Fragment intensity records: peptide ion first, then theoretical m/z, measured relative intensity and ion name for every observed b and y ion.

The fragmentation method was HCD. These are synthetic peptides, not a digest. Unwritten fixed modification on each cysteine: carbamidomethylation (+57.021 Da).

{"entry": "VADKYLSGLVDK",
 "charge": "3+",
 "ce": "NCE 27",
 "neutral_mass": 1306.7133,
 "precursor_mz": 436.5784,
 "peaks": [[1022.588, 200, "y9"], [947.520, 400, "b9"], [894.493, 5200, "y8"], [834.436, 500, "b8"], [777.414, 100, "b7"], [731.430, 3999, "y7"], [690.382, 500, "b6"], [618.346, 5801, "y6"], [604.830, 10000, "y11(2+)"], [577.298, 1000, "b5"], [569.311, 5000, "y10(2+)"], [531.314, 3301, "y5"], [511.798, 2800, "y9(2+)"], [474.292, 900, "y4"], [414.235, 500, "b4"], [361.208, 2200, "y3"], [309.676, 500, "y6(2+)"], [262.140, 2600, "y2"], [171.113, 1801, "b2"], [147.113, 1100, "y1"]]}

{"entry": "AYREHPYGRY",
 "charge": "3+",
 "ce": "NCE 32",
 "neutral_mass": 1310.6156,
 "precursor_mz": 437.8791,
 "peaks": [[792.379, 100, "y6"], [657.310, 6099, "b5"], [655.320, 6001, "y5"], [620.797, 700, "y9(2+)"], [558.267, 10000, "y4"], [539.265, 600, "y8(2+)"], [520.251, 2000, "b4"], [395.204, 5298, "y3"], [391.209, 1000, "b3"], [377.685, 100, "b6(2+)"], [329.159, 1400, "b5(2+)"], [328.164, 5400, "y5(2+)"], [279.637, 500, "y4(2+)"], [235.108, 200, "b2"]]}

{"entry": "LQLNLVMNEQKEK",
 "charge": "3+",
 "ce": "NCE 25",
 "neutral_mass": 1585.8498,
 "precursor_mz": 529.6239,
 "peaks": [[1005.503, 319, "y8"], [906.435, 745, "y7"], [775.394, 319, "y6"], [737.390, 2340, "y12(2+)"], [681.429, 106, "b6"], [673.361, 10000, "y11(2+)"], [616.819, 1809, "y10(2+)"], [582.361, 319, "b5"], [559.797, 425, "y9(2+)"], [532.309, 106, "y4"], [503.255, 425, "y8(2+)"], [469.277, 106, "b4"], [453.721, 213, "y7(2+)"], [355.234, 213, "b3"], [242.150, 2554, "b2"], [147.113, 213, "y1"]]}

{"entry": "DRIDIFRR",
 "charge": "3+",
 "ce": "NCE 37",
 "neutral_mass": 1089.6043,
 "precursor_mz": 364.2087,
 "peaks": [[500.246, 3101, "b4"], [478.288, 400, "y3"], [410.245, 900, "y6(2+)"], [385.219, 1200, "b3"], [353.703, 600, "y5(2+)"], [296.190, 2900, "y4(2+)"], [272.135, 1300, "b2"], [239.648, 300, "y3(2+)"], [175.119, 10000, "y1"]]}

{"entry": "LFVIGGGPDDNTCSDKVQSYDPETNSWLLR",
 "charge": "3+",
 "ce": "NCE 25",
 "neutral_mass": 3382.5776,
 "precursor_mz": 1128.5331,
 "peaks": [[1608.765, 667, "y13"], [1562.220, 667, "y28(2+)"], [1512.686, 1555, "y27(2+)"], [1480.707, 1333, "y12"], [1456.144, 5112, "y26(2+)"], [1427.633, 2000, "y25(2+)"], [1399.116, 1777, "b26(2+)"], [1393.675, 667, "y11"], [1370.611, 2000, "y23(2+)"], [1264.572, 667, "y21(2+)"], [1230.611, 1333, "y10"], [1207.058, 667, "y20(2+)"], [1135.008, 1111, "b21(2+)"], [1115.584, 7334, "y9"], [1077.494, 222, "b20(2+)"], [1019.497, 222, "y17(2+)"], [952.446, 1111, "b18(2+)"], [918.468, 667, "y15(2+)"], [889.489, 444, "y7"], [888.417, 444, "b17(2+)"], [788.441, 444, "y6"], [674.398, 444, "y5"], [644.377, 889, "b7"], [587.355, 1111, "b6"], [558.296, 889, "y9(2+)"], [530.334, 889, "b5"], [473.312, 1777, "b4"], [445.248, 222, "y7(2+)"], [401.287, 222, "y3"], [360.228, 10000, "b3"], [261.160, 8887, "b2"], [175.119, 1111, "y1"]]}